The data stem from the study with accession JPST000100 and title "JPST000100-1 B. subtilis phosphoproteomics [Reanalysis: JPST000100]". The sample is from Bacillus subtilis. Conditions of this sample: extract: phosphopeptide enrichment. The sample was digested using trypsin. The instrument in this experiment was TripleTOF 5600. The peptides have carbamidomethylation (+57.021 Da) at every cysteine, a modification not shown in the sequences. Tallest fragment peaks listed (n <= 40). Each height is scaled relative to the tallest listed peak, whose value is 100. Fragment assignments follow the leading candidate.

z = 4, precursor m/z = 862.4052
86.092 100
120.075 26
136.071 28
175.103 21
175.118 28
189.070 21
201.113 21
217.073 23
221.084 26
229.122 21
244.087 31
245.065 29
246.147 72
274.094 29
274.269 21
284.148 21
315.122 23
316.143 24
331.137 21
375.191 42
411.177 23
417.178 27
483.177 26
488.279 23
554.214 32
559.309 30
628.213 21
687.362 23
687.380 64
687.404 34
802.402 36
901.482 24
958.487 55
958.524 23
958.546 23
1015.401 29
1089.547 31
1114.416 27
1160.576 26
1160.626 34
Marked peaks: y(1) +R at 175.118 | y(4) +LEA at 488.279 | y(5) +A at 559.309 | y(6) +Q at 687.380 | y(7) +D at 802.402 | y(8) +V at 901.482 | y(9) +G at 958.487 | y(10) +M at 1089.547 | y(11) +A at 1160.576 | b(5) at 554.214 | b(9) at 1015.401
Suggested sequence: YGFDAETCAVLTSIDEQSADIAMGVDQALEAR (good, 90%)
Chemical formula: C145H228N38O55S2 | Mass error: +7.6 ppm | Intensity explained: 31% | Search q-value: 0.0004 | Protein match: S-adenosylmethionine synthase (metK, P54419) | Organism: Bacillus subtilis | Order not shown by the fragments: Y1-A5, E6-A9, V10-I21, L29-A31